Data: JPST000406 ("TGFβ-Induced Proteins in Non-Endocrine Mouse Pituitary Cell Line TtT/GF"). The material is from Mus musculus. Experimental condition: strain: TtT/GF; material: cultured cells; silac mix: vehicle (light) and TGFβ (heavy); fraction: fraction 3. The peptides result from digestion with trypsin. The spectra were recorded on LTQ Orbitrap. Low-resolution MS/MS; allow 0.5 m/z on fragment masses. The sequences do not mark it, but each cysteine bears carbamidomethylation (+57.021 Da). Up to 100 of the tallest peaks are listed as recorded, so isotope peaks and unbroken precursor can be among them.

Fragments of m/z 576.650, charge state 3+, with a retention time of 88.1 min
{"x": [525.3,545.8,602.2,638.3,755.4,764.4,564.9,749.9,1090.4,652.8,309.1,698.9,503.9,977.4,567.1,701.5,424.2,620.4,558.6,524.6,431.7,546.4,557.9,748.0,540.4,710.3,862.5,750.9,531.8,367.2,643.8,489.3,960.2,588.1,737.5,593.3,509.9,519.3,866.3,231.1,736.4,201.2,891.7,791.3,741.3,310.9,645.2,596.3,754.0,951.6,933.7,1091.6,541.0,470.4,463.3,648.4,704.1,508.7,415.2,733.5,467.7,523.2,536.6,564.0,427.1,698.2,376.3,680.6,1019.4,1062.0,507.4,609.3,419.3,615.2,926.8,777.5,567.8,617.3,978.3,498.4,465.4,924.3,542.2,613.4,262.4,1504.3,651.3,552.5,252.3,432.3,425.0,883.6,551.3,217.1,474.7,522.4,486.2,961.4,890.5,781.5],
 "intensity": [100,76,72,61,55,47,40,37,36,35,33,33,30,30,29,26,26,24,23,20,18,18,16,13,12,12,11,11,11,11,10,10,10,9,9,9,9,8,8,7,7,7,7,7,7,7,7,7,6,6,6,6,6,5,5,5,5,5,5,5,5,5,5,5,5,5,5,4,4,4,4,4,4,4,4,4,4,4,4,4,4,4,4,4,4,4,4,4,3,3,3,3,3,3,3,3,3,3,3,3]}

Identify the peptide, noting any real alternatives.
- AEIINHLADLLTDQR[Label:13C(6)], probability 0.99

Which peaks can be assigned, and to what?
309.1 y2, 424.2 y3, 427.1 b4, 431.7 b8^2, 489.3 b9^2, 509.9 y13^3, 523.2 b5-H2O, 525.3 y4, 545.8 b10^2, 593.3 b11-H2O^2, 602.2 b11^2, 620.4 y5-H2O, 638.3 y5, 643.8 b12-H2O^2, 651.3 y11^2, 652.8 b12^2, 698.9 y12-H2O^2, 701.5 b13-H2O^2, 710.3 b13^2, 733.5 y6-H2O, 755.4 y13-H2O^2, 764.4 y13^2, 862.5 b8, 977.4 b9, 978.3 b9 M+1

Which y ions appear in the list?
y2, y3, y4, y5, y11 and y13.